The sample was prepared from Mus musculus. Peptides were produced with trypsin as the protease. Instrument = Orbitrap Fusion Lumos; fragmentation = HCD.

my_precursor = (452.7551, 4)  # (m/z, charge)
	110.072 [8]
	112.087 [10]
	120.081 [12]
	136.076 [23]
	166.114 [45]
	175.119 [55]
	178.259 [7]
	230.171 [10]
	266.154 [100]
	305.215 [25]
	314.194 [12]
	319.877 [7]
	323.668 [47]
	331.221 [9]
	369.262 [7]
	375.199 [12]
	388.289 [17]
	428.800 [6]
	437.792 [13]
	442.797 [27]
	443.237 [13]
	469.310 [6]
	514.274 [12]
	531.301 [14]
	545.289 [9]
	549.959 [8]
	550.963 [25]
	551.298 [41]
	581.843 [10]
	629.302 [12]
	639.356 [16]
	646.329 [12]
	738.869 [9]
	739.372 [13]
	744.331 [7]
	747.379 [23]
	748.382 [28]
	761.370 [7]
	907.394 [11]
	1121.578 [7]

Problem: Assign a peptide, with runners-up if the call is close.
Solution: [+304.2071]-FK[+304.2071]YDDAERR
Confidence: very strong, 99%

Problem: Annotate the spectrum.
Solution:
112.09 imm(R-NH3)
120.08 imm(F)
136.08 imm(Y)
166.11 y2++
175.12 y1+
266.15 y4++
305.22 cleaved tag
314.19 y2-NH3+
323.67 y5++
331.22 y2+
442.80 b2++
443.24 y3-NH3+
514.27 y4-NH3+
531.30 y4+
581.84 b4++
629.30 y5-NH3+
639.36 b5++
646.33 y5+
744.33 y6-NH3+
907.39 y7-NH3+

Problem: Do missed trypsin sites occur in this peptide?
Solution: The chain stayed uncut after K2 and R8, which makes 2.

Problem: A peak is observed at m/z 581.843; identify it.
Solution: m/z 581.843 is b4++: the first 4 residues (FKYD), charge 2+.